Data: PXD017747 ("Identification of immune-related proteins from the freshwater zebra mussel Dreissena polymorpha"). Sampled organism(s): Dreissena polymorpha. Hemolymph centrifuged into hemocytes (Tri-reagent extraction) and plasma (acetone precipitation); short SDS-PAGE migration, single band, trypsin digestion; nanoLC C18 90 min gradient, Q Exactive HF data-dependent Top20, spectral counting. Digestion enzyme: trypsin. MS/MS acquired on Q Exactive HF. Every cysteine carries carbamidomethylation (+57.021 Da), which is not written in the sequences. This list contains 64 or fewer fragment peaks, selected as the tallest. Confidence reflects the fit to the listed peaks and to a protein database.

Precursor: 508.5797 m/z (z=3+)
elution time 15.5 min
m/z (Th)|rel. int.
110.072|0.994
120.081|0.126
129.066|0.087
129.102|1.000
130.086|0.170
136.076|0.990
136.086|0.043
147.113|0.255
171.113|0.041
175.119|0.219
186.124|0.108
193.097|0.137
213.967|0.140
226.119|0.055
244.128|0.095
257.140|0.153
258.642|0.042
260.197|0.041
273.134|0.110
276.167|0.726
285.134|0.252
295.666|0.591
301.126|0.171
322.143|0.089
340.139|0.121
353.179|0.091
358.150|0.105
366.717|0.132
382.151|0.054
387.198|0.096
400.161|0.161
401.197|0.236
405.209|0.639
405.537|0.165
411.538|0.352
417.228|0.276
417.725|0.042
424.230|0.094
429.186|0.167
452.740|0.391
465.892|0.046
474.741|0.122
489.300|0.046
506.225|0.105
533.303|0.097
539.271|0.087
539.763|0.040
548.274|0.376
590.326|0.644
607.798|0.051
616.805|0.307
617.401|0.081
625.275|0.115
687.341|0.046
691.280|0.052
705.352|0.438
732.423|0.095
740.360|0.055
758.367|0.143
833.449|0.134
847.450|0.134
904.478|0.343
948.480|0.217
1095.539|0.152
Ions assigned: {"y1 +R": 175.12, "y2 +T": 276.17, "y3 +E": 405.21, "y4 +K": 533.30, "y5 +G": 590.33, "y5++": 295.67, "y6 +D": 705.35, "y6++": 353.18, "y7 +K": 833.45, "y7++": 417.23, "y8 +D": 948.48, "y8++": 474.74, "y9 +F": 1095.54, "y9++": 548.27, "y10++ +H": 616.81, "y10+++": 411.54, "y11+++ +Y": 465.89, "b2 +AG": 129.07, "b4 +YH": 429.19, "b6 +FD": 691.28, "y3-H2O": 387.20, "y4-NH3++": 258.64, "y6-H2O": 687.34, "y9-H2O++": 539.27, "y9-NH3++": 539.76, "y10-H2O++": 607.80, "GK internal": 186.12, "DK internal": 244.13, "HF-CO internal": 257.14, "HF internal": 285.13, "GYH internal": 358.15, "HFD internal": 400.16, "FDKD internal": 506.23, "imm(H)": 110.07, "imm(F)": 120.08, "imm(Y)": 136.08}
Possible peptides: {"AGYHFDKDGKETR": "99%"}
Modified residues: none
Formula: C66H98N20O22
Precursor error: +0.5 ppm
Bond coverage: 11 of 12
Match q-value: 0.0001
Species: Dreissena polymorpha
Neutral mass: 1522.717 Da
Likely co-fragmented peptide: LGDDKQTIK, 2+, precursor 509.28. Ions: y1 147.11, b2 171.11, y2 260.20, y4 489.30, y5 617.40, y6 732.42, b7 758.37, y7 847.45, y8 904.48